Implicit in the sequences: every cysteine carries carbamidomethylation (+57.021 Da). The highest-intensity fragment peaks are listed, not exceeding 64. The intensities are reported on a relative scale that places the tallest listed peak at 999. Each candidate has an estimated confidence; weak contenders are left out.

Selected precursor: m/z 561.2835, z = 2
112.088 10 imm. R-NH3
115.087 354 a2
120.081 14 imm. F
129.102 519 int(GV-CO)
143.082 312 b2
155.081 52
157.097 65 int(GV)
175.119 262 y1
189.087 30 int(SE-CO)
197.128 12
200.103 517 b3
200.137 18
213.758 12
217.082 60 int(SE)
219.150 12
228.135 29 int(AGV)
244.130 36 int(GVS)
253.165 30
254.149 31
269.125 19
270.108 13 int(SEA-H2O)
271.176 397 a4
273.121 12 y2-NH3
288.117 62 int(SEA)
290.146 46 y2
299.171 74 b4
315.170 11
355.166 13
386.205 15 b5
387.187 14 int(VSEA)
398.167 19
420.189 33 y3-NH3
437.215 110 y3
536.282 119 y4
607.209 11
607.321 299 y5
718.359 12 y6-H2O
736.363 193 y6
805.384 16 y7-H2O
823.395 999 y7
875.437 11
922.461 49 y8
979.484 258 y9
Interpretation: AAGVSEAVFDR, probability 0.99
PTMs: none; Molecular formula: C48H76N14O17; Monoisotopic mass: 1120.5513 Da; Error: +1.0 ppm; Explained intensity: 95%; Backbone bonds with an ion: 9 of 10; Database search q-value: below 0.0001; Protein match: 50S ribosomal protein L18 (rplR, A0ACD4B450); Order not shown by the fragments: none

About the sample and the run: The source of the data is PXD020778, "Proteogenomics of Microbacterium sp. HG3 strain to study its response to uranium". Sample species: Microbacterium sp. Proteins were separated by SDS-PAGE, gel bands were excised and digested with trypsin, and peptides were analysed by nanoLC-MS/MS with a 180-min gradient on a Q Exactive HF. The digesting enzyme was trypsin. The measurements were made on Q Exactive HF.